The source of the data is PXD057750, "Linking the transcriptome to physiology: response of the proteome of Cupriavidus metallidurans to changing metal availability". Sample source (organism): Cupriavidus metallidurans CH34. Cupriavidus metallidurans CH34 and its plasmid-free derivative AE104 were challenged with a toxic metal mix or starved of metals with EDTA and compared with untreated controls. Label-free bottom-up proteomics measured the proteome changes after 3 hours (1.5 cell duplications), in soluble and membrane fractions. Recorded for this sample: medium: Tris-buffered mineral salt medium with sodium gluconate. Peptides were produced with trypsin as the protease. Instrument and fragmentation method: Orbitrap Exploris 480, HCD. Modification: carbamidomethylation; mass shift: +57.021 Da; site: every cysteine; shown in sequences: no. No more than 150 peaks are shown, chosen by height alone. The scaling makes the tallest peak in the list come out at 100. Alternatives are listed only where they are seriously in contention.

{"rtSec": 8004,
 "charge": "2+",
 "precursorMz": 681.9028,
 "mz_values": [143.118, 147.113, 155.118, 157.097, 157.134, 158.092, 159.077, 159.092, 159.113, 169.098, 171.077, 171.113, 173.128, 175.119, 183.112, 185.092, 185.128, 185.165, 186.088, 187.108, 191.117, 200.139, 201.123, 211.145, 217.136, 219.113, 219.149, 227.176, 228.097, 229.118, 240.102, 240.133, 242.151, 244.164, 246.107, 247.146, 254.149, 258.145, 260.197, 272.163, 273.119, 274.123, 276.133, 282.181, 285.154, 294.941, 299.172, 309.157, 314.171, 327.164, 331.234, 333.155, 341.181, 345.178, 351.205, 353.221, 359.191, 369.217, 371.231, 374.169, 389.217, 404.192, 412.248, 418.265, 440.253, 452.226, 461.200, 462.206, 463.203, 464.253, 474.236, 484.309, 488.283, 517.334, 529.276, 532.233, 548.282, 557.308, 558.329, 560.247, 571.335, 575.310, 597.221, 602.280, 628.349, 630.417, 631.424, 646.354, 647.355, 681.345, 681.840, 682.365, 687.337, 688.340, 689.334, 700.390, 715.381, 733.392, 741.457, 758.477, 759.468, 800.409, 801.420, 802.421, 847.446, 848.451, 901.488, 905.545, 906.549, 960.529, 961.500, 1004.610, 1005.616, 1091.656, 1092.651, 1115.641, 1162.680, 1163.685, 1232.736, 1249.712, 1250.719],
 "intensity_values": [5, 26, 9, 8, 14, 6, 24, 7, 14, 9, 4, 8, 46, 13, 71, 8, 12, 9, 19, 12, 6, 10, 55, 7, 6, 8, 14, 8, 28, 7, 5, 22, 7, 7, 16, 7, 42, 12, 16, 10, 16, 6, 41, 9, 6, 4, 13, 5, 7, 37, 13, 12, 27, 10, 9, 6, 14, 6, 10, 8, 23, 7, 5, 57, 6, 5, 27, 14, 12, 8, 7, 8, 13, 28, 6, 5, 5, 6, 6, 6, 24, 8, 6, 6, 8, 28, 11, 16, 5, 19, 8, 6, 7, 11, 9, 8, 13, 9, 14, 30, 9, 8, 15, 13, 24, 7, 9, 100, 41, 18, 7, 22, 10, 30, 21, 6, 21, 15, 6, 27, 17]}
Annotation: y1 147.113, internal-AI-CO 157.134, internal-SA 159.077, internal-SV-CO 159.113, internal-SV-H2O 169.098, a2 173.128, b2-H2O 183.112, internal-AI 185.128, internal-SV 187.108, b2 201.123, internal-VF-CO 219.149, internal-SAS-H2O 228.097, internal-ASV-H2O 240.133, internal-QL 242.151, a3 244.164, internal-SAS 246.107, internal-VF 247.146, b3-H2O 254.149, internal-ASV 258.145, y2 260.197, b3 272.163, internal-FQ 276.133, y3 331.234, b4-H2O 341.181, internal-SASV 345.178, b4 359.191, y7-NH3²⁺ 371.231, internal-FQL 389.217, y4 418.265, b5-H2O 440.253, internal-VFQL 488.283, y5 517.334, y6 630.417, y6 13C 631.424, b7-H2O 715.381, b7 733.392, y7-NH3 741.457, y7 758.477, y8 905.545, y8 13C 906.549, y9 1004.610, y9 13C 1005.616, y10 1091.656, y10 13C 1092.651, y11 1162.680, y11 13C 1163.685, y12 1249.712, y12 13C 1250.719
What it could be:
* ISASVFQLVSAIK (prob. 99%)
PTMs: none
Molecular formula: C63H107N15O18
Mass error: -0.6 ppm
Bond coverage: 12 of 12
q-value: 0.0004
Source protein: Isocitrate dehydrogenase [NADP] (icdA, Q1LGX5)
Location: 88-100
Species: Cupriavidus metallidurans
Residues whose order the peaks leave open: none